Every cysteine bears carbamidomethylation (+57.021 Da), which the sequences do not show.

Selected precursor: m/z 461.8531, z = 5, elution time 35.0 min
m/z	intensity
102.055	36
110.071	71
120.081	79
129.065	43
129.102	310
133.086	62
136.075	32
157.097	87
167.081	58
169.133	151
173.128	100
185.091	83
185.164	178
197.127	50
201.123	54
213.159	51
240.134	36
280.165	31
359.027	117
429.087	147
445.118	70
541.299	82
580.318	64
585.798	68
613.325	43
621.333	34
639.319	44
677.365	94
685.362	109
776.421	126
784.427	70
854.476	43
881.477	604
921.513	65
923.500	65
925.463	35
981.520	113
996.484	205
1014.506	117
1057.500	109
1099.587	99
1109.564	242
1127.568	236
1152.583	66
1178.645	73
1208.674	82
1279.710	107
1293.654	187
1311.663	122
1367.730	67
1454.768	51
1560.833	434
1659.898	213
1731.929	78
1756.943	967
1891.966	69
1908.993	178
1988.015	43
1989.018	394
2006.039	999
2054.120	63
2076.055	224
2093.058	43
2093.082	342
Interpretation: EKKEGHFSALPSLPVGSHAKVS [0.90]
Modified residues: none | Chemical formula: C103H165N29O31 | Share of listed intensity explained: 28% | Cleavages seen: 7 of 21 | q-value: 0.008 | Species: Homo sapiens
Fragment assignments: 102.055 a1+; 110.071 imm. H; 120.081 imm. F; 240.134 b2-H2O+; 541.299 y5+; 685.362 y7+; 784.427 y8+; 881.477 y9+; 925.463 b8-H2O+; 996.484 b9-H2O+; 1014.506 b9+; 1099.587 a10+; 1109.564 b10-H2O+; 1127.568 b10+; 1178.645 y12+; 1293.654 b12-H2O+; 1311.663 b12+; 1659.898 b16-H2O+

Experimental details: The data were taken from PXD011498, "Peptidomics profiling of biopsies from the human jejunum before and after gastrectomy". In terms of species, the sample is from Homo sapiens. Experimental condition: material: jejunum biopsy tissue; extract: peptides, guanidine HCl homogenate, acetonitrile precipitation, HLB solid phase extraction, reduced and alkylated. Measurement was carried out with no protease digestion. Analysis was carried out on Q Exactive.